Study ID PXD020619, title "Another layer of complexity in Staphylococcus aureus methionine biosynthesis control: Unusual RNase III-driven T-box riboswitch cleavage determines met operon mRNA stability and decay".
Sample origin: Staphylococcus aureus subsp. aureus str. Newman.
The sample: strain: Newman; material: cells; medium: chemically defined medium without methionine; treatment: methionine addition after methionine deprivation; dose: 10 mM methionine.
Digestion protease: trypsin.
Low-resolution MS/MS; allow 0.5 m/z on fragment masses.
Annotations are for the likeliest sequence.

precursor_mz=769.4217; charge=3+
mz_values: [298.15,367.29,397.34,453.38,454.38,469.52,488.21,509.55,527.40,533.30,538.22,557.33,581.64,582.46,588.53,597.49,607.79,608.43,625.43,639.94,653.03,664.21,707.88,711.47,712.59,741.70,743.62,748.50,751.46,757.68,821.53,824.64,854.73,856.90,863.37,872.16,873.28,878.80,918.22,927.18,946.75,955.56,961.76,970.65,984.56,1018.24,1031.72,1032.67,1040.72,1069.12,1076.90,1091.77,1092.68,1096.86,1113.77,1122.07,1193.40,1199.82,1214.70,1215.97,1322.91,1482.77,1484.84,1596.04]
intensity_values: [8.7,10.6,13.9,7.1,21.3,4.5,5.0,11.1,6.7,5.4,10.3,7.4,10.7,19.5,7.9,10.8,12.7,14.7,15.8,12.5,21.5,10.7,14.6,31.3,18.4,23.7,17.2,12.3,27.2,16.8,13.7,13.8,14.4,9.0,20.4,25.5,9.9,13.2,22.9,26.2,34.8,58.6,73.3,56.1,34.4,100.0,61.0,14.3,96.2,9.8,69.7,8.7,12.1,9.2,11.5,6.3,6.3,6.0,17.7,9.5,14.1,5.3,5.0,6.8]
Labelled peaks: y3 +IVK(+8) = 367.29 | y5 +QS = 582.46 | y6 +E = 711.47 | y7 +L = 824.64 | y8 +C(cam) = 984.56 | y9 +E = 1113.77 | y9^2 = 557.33 | y10 +T = 1214.70 | y10^2 = 607.79 | y13^2 +GTL = 743.62 | y18^2 = 955.56 | y20^2 +AV = 1040.72 | b3 +ILA = 298.15 | b4 +V = 397.34 | b7 +GGN = 625.43 | b9 +PV = 821.53 | b12 +GTL = 1092.68 | b13^2 +T = 597.49 | b14 +E = 1322.91 | b15 +C(cam) = 1482.77 | b16 +L = 1596.04 | b17^2 +E = 863.37 | b19^2 +QS = 970.65 | b21^2 +IV = 1076.90 | y18-18^2 = 946.75 | y20-18^2 = 1031.72 | b7-17 = 608.43 | b13-18^2 = 588.53 | b14-18^2 = 653.03 | b19-18^2 = 961.76 | b20-18^2 = 1018.24 | y4 or b5 = 454.38 | b18-18^2 or y17-18^2 = 918.22 | y17^2 or b18^2 = 927.18 | y6 M+1 = 712.59
Best hit: ILAVGGNPVGTLTEC(cam)LEQSIVK(+8) [high, 99%]
Mods: carbamidomethylation on C15 and a heavy SILAC label on K22
Calculated mass: 2305.2443 Da
Error: -0.4 ppm
Explained intensity: 75%
From protein: Ferritin/DPS domain-containing protein (NWMN_2043, A0A0H3KI14)
Location: 62-83
Species: Staphylococcus aureus